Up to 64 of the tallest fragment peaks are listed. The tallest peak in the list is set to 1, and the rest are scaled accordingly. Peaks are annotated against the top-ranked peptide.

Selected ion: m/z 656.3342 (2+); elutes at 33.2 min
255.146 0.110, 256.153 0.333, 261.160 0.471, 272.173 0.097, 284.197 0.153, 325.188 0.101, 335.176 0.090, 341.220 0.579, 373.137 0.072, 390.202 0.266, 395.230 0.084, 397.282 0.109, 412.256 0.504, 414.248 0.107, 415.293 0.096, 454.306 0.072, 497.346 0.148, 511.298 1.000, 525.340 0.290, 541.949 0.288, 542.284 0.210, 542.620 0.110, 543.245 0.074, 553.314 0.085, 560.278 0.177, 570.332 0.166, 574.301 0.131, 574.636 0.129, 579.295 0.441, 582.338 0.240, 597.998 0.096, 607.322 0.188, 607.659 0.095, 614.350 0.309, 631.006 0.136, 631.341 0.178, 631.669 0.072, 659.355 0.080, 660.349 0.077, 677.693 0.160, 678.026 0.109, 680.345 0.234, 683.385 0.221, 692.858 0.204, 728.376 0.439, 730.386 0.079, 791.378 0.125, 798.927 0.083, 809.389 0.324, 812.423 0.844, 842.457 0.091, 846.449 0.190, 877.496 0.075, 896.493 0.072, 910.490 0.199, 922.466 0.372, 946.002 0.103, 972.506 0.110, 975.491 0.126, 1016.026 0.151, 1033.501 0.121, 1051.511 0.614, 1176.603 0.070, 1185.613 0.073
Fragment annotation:
261.160: b2
335.176: y3
390.202: b3
579.295: y5
680.345: y6
791.378: y7-H2O
809.389: y7
812.423: b7-H2O
922.466: y8
1033.501: y9-H2O
1051.511: y9
Rank 1: FLELETPFMGK
Estimated confidence: 0.99
Elemental formula: C62H94N12O17S
Calculated monoisotopic mass: 1310.6581 Da
Mass error: -3.2 ppm
Explained intensity: 30%
Bond coverage: 6 of 10
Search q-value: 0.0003
Precursor neutral mass: 1310.654 Da
Cleavage: one end was not made by the enzyme
Stretches of unproven order: F1-L2, P7-F8, M9-K11

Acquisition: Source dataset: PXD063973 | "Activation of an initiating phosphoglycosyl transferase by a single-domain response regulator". Species: Myxococcus xanthus DK 1622. Recorded for this sample: strain: DK1622 background; material: cells. Enzyme used for proteolysis: trypsin. Acquired on Orbitrap Exploris 480 with HCD.